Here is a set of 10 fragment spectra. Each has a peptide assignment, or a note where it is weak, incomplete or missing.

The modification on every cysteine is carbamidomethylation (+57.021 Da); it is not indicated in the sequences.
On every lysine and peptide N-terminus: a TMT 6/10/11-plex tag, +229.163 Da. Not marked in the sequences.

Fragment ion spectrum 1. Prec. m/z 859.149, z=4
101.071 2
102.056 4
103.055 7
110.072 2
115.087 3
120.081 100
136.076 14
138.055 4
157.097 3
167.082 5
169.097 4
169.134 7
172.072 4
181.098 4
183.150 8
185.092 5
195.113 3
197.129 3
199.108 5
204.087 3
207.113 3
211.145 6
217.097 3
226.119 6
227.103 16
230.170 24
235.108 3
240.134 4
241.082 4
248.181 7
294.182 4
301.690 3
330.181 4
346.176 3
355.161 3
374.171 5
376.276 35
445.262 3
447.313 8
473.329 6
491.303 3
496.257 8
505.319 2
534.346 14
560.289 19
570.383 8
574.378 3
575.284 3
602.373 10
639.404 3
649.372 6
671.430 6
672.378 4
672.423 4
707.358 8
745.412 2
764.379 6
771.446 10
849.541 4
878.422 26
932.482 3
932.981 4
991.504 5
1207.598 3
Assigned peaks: none
Proposed sequence: not identified

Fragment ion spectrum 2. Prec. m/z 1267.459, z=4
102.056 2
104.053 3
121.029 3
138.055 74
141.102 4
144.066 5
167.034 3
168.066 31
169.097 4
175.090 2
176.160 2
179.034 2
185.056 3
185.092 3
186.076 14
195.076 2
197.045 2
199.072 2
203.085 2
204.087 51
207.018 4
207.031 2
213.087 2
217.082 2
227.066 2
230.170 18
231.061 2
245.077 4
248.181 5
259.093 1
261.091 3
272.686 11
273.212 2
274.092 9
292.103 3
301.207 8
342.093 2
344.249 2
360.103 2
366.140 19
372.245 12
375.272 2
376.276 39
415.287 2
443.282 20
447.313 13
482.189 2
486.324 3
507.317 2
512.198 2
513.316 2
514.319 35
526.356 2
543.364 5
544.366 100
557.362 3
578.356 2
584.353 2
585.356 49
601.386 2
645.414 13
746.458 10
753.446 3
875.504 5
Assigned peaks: none
Proposed sequence: unknown

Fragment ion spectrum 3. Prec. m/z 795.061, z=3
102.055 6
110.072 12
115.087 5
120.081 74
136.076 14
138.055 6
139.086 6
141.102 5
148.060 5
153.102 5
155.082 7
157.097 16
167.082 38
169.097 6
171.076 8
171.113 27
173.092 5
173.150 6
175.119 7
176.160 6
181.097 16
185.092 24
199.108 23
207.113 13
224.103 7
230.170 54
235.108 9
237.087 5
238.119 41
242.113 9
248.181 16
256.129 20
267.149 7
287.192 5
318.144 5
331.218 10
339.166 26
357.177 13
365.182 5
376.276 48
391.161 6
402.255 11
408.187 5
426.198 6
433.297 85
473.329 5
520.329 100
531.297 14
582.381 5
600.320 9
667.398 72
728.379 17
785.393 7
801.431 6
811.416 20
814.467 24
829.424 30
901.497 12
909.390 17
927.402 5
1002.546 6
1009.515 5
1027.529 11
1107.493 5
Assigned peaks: none
Proposed sequence: not identified

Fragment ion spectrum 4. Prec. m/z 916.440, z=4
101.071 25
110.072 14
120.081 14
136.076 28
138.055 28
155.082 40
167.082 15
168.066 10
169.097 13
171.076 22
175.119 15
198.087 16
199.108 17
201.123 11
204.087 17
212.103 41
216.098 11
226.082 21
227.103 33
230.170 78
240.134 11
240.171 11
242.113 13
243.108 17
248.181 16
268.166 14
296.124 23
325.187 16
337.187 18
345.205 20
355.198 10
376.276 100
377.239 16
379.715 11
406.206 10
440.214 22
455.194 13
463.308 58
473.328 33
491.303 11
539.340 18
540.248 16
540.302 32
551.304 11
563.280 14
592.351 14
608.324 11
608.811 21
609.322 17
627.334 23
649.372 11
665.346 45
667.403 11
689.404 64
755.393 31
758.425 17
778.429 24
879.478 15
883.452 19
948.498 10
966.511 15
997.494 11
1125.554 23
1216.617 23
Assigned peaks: none
Proposed sequence: no confident match

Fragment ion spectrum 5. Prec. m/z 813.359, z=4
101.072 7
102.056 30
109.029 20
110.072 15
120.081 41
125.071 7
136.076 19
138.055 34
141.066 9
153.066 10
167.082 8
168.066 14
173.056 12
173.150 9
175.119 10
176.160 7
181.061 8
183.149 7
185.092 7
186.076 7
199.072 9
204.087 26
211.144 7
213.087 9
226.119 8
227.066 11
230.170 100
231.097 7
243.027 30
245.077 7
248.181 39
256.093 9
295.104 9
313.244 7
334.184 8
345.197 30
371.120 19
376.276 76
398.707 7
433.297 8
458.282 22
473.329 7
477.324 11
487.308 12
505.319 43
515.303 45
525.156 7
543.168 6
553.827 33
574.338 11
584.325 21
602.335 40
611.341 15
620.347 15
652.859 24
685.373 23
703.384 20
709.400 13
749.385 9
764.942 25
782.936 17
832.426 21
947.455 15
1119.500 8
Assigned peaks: none
Proposed sequence: no confident match

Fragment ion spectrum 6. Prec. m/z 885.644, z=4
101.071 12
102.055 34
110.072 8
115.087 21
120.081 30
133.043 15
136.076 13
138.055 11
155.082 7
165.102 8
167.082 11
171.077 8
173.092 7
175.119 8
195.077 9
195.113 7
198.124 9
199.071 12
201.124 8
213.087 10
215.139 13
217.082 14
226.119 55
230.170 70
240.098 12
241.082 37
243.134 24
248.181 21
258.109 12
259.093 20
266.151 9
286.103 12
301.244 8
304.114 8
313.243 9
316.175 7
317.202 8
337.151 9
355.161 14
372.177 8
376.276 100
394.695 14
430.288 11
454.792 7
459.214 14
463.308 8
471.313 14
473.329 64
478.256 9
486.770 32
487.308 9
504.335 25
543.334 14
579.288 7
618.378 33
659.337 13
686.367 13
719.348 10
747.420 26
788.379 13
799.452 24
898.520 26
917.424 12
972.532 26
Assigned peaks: none
Proposed sequence: none found

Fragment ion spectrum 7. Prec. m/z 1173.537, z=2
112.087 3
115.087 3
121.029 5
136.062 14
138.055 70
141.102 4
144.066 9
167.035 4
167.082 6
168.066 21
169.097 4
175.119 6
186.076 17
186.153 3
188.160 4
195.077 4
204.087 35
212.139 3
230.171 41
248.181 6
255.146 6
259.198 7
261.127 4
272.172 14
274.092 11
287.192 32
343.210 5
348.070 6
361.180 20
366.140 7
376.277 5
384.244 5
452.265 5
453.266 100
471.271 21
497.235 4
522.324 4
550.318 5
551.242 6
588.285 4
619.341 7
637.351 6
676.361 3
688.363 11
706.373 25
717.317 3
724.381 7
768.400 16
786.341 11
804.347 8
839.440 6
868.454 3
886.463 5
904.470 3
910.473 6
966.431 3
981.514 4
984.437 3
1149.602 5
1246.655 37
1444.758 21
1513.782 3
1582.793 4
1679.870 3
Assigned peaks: immonium R-17 = 112.087 | internal-PA-28 = 141.102 | internal-PA = 169.097 | y1 = 175.119 | cleaved tag = 230.171 | y2-17 = 255.146 | a1 = 259.198 | y2 = 272.172 | b1 = 287.192 | y3 = 343.210 | b2 = 384.244 | b3-98 = 453.266 | y4 = 471.271 | internal-PAEQA = 497.235 | b4-98 = 550.318 | b3 = 551.242 | b5-98 = 637.351 | b5-18 = 717.317 | y7 = 768.400 | b6-98 = 804.347 | y8 = 839.440 | y9 = 910.473 | y10 = 981.514 | y12 = 1149.602 | y13 = 1246.655 | y15 = 1444.758 | y16-98 = 1513.782
Proposed sequence: GPS[+79.9663]PSS[+79.9663]PTPPAAAAPAEQAPR [likely, 80%] or GPS[+79.9663]PSSPT[+79.9663]PPAAAAPAEQAPR [unlikely, 15%]
Localization is not certain.

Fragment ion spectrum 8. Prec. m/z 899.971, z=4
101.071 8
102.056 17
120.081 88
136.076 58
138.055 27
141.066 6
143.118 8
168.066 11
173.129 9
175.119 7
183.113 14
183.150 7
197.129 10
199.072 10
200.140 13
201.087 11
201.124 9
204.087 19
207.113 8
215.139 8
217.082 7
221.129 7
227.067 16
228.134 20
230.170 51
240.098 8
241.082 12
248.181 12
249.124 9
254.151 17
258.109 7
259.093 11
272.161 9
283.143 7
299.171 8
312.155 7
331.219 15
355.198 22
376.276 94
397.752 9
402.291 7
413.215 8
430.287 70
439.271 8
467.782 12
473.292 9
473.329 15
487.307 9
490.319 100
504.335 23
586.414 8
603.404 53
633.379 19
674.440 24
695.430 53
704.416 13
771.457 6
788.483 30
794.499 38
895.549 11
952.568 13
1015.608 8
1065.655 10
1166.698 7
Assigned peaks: none
Proposed sequence: not identified

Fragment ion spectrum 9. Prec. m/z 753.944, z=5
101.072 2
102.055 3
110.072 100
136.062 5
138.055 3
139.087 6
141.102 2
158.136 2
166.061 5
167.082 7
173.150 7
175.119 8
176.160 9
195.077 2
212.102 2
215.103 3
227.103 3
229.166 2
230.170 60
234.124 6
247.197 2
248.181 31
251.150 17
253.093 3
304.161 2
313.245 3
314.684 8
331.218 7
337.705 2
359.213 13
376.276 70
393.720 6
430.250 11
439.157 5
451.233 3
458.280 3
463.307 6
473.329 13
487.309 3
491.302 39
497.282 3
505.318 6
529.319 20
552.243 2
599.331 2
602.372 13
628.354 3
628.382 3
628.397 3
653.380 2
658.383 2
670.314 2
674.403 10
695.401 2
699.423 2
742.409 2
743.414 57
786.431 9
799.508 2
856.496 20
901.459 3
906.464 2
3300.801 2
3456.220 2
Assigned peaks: none
Proposed sequence: no confident match

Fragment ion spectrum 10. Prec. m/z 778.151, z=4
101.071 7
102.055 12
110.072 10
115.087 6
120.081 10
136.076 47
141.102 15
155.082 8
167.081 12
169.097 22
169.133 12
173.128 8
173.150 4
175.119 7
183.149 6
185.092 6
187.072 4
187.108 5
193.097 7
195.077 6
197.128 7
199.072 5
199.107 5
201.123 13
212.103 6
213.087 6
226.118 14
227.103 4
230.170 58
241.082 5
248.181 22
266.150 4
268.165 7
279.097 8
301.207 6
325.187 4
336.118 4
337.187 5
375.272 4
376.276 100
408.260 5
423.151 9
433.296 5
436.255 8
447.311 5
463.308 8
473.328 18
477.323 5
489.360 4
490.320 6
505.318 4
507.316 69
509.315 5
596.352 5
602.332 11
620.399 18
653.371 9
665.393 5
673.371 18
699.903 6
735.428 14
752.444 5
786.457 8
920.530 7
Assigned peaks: none
Proposed sequence: no reliable match

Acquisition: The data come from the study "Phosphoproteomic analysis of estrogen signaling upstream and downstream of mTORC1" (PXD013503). The sample was taken from Homo sapiens. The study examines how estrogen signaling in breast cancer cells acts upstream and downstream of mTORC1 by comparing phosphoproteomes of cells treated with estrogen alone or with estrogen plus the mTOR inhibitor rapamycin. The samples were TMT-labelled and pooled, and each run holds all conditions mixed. Data were collected on Q Exactive.